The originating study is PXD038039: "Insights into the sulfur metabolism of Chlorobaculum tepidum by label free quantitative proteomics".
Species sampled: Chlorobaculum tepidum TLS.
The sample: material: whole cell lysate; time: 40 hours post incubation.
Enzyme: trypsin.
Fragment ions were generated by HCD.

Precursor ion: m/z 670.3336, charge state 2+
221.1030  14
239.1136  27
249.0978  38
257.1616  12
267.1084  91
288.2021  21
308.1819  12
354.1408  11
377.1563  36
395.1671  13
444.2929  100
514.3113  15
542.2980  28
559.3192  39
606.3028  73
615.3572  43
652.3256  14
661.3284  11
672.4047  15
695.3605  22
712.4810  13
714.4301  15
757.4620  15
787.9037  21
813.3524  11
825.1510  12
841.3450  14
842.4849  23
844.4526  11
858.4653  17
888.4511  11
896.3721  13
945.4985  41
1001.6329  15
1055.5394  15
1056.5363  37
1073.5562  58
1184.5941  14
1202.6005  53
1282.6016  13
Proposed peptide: HEQSGELN[Deamidated]GLVR
Probability: 0.99
Close rivals: none in contention
PTMs: deamidation on N8
Molecular formula: C55H90N18O21
Monoisotopic mass: 1338.6528 Da
Precursor mass error: -0.1 ppm
Explained intensity: 62%
Bonds covered: 7 of 11
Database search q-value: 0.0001
Taxon: Chlorobaculum tepidum
Precursor neutral mass: 1338.653 Da
Order not fixed by the main ion series: G5-E6, G9-R12
Annotated peaks:
221.1030  14 (?)
239.1136  27 (a2)
249.0978  38 (b2-H2O)
257.1616  12 (y2-NH3)
267.1084  91 (b2)
288.2021  21 (?)
308.1819  12 (?)
354.1408  11 (?)
377.1563  36 (b3-H2O)
395.1671  13 (b3)
444.2929  100 (y4)
514.3113  15 (?)
542.2980  28 (y5-NH3)
559.3192  39 (y5)
606.3028  73 (?)
615.3572  43 (?)
652.3256  14 (?)
661.3284  11 (parent-H2O++)
672.4047  15 (y6)
695.3605  22 (?)
712.4810  13 (?)
714.4301  15 (?)
757.4620  15 (?)
787.9037  21 (?)
813.3524  11 (?)
825.1510  12 (?)
841.3450  14 (?)
842.4849  23 (?)
844.4526  11 (?)
858.4653  17 (y8)
888.4511  11 (?)
896.3721  13 (b8)
945.4985  41 (y9)
1001.6329  15 (?)
1055.5394  15 (y10-H2O)
1056.5363  37 (y10-NH3)
1073.5562  58 (y10)
1184.5941  14 (y11-H2O)
1202.6005  53 (y11)
1282.6016  13 (?)